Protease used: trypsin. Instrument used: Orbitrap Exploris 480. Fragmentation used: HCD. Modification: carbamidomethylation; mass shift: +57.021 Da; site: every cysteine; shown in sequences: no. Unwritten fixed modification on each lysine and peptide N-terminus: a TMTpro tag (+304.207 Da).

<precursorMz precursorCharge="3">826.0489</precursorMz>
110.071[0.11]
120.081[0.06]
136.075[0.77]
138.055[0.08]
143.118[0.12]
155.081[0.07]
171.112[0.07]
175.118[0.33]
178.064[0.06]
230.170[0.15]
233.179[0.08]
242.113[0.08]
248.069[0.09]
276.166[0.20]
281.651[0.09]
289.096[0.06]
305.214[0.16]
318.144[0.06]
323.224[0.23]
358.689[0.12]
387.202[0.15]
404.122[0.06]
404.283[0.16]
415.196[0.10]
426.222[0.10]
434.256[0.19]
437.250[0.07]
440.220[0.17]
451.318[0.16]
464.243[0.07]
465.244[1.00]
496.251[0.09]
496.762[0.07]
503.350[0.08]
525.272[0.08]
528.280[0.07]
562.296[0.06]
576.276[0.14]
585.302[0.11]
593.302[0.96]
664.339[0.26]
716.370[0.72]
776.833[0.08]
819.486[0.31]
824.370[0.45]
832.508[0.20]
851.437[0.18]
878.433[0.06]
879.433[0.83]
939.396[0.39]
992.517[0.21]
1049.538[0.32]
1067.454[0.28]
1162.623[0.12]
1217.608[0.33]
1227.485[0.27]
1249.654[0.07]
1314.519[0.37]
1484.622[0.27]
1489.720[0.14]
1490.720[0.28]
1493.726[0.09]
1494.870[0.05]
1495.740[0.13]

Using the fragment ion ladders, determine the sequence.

The precursor ion at m/z 826.0489 carries charge 3+, so its neutral mass is 2475.125 Da.

Reading the y ions from the C-terminus, with water plus a proton (19.018) as the start:
y1 175.118: +156.100 = R
y2 276.166: +101.048 = T
y4 496.251: +220.085 = a mass that would fit G + Y
y5 593.302: +97.051 = P
y6 664.339: +71.037 = A
y7 824.370: +160.031 = C(+57.02)
y8 939.396: +115.026 = D
y9 1067.454: +128.058 = Q
y10 1227.485: +160.031 = C(+57.02)
y11 1314.519: +87.034 = S
y13 1484.622: +170.103 = a mass that would fit A + V, or G + L/I
Spacing between the final y ion and MH+: 991.51 = an unassigned stretch

b-ion series, N-terminus onward, starting at 1.007 (a proton):
b1 465.244: +464.237 = C(+57.02) with the terminal +304.21
b2 562.296: +97.052 = P
b4 716.370: +154.074 = a mass that would fit G + P
b5 879.433: +163.063 = Y
b6 992.517: +113.084 = L/I
b7 1049.538: +57.021 = G
b8 1162.623: +113.085 = L/I
b9 1249.654: +87.031 = S

From these steps alone: CP[gap 154.074]YLGLSCQDCAP[gap 220.085]TR. I and L are not distinguished.

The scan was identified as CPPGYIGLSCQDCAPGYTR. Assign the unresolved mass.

154.074: PG, 154.074 by calculation
220.085: GY, 220.085 by calculation
Total: 2475.131 Da calculated, 2475.125 Da from the precursor.

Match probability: 99%
Peak annotations: 136.075 imm. Y, 143.118 internal IG-CO, 155.081 internal PG, 171.112 internal IG, 175.118 y(1), 248.069 internal SC, 276.166 y(2), 289.096 internal CQ, 305.214 whole tag, 318.144 internal PGY, 404.122 internal CQD, 415.196 internal PPGY, 437.250 a(1), 465.244 b(1), 496.251 y(4), 528.280 internal PPGYI, 562.296 b(2), 576.276 y(5)-NH3, 585.302 internal PPGYIG, 593.302 y(5), 664.339 y(6), 716.370 b(4), 824.370 y(7), 851.437 a(5), 879.433 b(5), 939.396 y(8), 992.517 b(6), 1049.538 b(7), 1067.454 y(9), 1162.623 b(8), 1227.485 y(10), 1249.654 b(9), 1314.519 y(11), 1484.622 y(13)